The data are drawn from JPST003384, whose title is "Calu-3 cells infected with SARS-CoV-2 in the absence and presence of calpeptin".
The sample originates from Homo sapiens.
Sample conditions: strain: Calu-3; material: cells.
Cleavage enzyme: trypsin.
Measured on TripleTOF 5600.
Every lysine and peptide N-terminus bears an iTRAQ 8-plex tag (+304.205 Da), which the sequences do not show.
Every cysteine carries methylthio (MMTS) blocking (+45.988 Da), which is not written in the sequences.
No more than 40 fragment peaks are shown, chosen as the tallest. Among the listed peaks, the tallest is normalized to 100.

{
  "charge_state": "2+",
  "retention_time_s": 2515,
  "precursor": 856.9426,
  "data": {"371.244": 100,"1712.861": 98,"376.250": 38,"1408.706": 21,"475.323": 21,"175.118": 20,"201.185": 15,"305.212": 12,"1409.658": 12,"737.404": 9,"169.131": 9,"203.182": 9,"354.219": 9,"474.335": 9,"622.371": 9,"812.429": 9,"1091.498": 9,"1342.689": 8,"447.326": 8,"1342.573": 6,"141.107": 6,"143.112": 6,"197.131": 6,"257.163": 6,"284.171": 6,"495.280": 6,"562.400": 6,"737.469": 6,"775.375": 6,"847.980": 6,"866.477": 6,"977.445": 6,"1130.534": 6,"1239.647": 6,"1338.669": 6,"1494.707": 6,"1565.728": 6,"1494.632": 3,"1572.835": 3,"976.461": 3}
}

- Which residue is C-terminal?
  Residue: arginine (R).

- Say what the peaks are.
  y1+ 175.118, y3+ 371.244, y8+ 976.461, y9+ 1091.498, b1+ 376.250, b2+ 475.323, b4+ 737.404, y2-NH3+ 257.163, y3-NH3+ 354.219, a2+ 447.326, cleaved tag 305.212

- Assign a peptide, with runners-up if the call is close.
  {"AVFDETYPDPVR": "99%"}

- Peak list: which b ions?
  b1, b2 and b4.